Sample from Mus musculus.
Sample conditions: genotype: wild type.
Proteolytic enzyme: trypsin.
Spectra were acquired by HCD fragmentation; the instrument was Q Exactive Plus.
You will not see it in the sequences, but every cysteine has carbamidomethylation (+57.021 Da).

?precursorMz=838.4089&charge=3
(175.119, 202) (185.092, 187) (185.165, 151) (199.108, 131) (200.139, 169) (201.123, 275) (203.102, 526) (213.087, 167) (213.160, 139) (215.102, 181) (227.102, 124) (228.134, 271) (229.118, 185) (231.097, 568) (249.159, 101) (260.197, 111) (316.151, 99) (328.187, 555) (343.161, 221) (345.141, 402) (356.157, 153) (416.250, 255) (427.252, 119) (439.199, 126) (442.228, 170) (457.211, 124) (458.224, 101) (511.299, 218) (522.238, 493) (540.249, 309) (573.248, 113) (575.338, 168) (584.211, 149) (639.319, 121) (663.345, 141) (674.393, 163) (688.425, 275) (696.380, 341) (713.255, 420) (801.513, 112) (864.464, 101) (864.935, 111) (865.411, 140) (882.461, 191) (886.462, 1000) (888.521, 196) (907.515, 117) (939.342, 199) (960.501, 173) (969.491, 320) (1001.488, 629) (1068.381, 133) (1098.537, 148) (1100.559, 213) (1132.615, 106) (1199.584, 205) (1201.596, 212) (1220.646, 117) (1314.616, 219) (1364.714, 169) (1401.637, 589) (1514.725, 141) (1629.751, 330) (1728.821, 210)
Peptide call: TENLDVIVN[Deamidated]ISDTESWGQHVQK [high, 98%]
Molecular formula: C108H169N29O40; Intensity explained: 39%; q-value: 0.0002; Protein match: Sodium/potassium-transporting ATPase subunit beta-2 (Atp1b2, P14231); Residues whose order the peaks leave open: T1-E2, V6-I7, S11-D12, G17-Q18, H19-K22
Ion assignments: 511.299 (y4), 696.380 (y6), 882.461 (y7), 969.491 (y8), 1098.537 (y9), 1199.584 (y10), 1401.637 (y12), 1514.725 (y13), 1629.751 (y14), 1728.821 (y15), 231.097 (b2), 345.141 (b3), 458.224 (b4), 573.248 (b5), 213.087 (b2-H2O), 203.102 (a2), 316.151 (internal N[Deamidated]IS), 328.187 (internal LDV), 343.161 (internal NLD), 427.252 (internal DVIV), 442.228 (internal NLDV)